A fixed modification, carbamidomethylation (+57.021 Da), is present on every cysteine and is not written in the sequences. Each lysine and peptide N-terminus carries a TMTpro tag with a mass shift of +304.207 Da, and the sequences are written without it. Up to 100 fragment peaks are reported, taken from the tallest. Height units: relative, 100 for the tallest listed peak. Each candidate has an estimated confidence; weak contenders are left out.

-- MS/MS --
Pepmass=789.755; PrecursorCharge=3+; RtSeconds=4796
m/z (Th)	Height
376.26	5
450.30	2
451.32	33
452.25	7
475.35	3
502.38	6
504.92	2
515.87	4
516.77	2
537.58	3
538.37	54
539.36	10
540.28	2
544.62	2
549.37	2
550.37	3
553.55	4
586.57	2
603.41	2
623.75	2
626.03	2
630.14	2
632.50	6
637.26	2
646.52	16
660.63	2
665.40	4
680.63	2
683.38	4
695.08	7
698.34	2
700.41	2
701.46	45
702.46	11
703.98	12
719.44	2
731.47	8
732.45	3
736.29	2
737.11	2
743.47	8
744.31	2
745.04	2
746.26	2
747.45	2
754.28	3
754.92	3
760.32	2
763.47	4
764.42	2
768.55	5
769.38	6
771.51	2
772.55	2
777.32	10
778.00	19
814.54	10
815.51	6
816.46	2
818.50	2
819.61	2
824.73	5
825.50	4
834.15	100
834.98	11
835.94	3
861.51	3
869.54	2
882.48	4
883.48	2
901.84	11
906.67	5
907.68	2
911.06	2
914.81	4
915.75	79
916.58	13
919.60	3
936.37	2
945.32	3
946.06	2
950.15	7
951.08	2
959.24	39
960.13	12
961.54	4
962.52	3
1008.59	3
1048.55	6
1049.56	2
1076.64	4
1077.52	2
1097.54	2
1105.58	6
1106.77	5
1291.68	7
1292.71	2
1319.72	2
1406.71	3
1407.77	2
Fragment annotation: 376.26 b1, 451.32 y1, 452.25 y1 isotope, 475.35 b2, 538.37 y2, 539.36 y2 isotope, 646.52 b10++, 683.38 y3-H2O, 701.46 y3, 702.46 y3 isotope, 703.98 b11++, 731.47 b5, 732.45 b5 isotope, 777.32 b12++, 814.54 y4, 815.51 y4 isotope, 818.50 b6, 834.15 b13++, 915.75 b14++, 919.60 b7, 959.24 b15++, 961.54 y5, 962.52 y5 isotope, 1048.55 b8, 1049.56 b8 isotope, 1076.64 y6, 1077.52 y6 isotope, 1105.58 b9, 1106.77 b9 isotope, 1291.68 b10, 1292.71 b10 isotope, 1319.72 y8, 1406.71 b11, 1407.77 b11 isotope
Possible identities:
* AVGAQSTEGWDFLYSK - secure
Modified residues: only the fixed ones; Molecular formula: C96[13C]14H165N21[15N]4O32; Share of listed intensity explained: 68%; Cleavages seen: 13 of 15; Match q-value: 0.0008; Source protein: Endoplasmic reticulum aminopeptidase 1 (ERAP1, Q9NZ08); Precursor neutral mass: 2366.243 Da; Termini: one end was not made by the enzyme; Residues the ladder does not order: G3-Q5

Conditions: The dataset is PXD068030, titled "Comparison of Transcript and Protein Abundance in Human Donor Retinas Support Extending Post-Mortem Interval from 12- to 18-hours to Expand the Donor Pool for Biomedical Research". Sample: Homo sapiens. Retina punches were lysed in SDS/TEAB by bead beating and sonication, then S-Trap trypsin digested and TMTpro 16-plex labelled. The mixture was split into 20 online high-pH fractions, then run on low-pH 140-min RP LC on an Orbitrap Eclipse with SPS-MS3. Conditions of this sample: material: retina (macular punch inferior to fovea); mixed in multiplex: post-mortem interval 12 h and 18 h, 7 donors; fraction: high pH fraction 30% acetonitrile. Digestion enzyme: trypsin. For these measurements the instrument was Orbitrap Eclipse and fragmentation was done by CID. MS2 resolution: low (0.5 m/z tolerance).